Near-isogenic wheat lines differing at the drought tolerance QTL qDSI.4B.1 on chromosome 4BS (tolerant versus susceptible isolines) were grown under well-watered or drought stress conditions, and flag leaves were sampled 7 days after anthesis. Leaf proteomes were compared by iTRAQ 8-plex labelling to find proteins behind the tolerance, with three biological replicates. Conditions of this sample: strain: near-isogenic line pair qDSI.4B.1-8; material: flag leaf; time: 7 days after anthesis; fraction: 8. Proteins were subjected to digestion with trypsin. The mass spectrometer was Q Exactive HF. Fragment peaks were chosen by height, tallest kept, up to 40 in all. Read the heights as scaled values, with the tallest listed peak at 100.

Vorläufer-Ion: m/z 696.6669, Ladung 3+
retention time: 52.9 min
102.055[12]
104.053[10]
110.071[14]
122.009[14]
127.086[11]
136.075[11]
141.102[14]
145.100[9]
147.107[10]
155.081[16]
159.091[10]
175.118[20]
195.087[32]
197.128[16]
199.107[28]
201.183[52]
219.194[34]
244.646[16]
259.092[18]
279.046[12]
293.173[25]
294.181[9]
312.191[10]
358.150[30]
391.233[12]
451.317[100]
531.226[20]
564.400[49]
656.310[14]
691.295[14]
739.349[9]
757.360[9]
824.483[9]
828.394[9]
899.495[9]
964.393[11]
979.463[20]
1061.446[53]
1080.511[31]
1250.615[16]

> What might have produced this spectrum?
1) GHYLNATAGTC(mmts)EEMIK(itraq8) [99%]

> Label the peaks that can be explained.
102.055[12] [Imm-E]
104.053[10] [Imm-M]
110.071[14] [Imm-H]
122.009[14] [none]
127.086[11] [none]
136.075[11] [Imm-Y]
141.102[14] [none]
145.100[9] [none]
147.107[10] [none]
155.081[16] [none]
159.091[10] [none]
175.118[20] [none]
195.087[32] [b(2)]
197.128[16] [none]
199.107[28] [none]
201.183[52] [none]
219.194[34] [none]
244.646[16] [none]
259.092[18] [none]
279.046[12] [none]
293.173[25] [none]
294.181[9] [none]
312.191[10] [none]
358.150[30] [b(3)]
391.233[12] [none]
451.317[100] [y(1)]
531.226[20] [none]
564.400[49] [y(2)]
656.310[14] [b(6)]
691.295[14] [none]
739.349[9] [b(7)-H2O]
757.360[9] [b(7)]
824.483[9] [y(4)]
828.394[9] [b(8)]
899.495[9] [none]
964.393[11] [none]
979.463[20] [none]
1061.446[53] [none]
1080.511[31] [none]
1250.615[16] [none]

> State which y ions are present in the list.
y1, y2 and y4.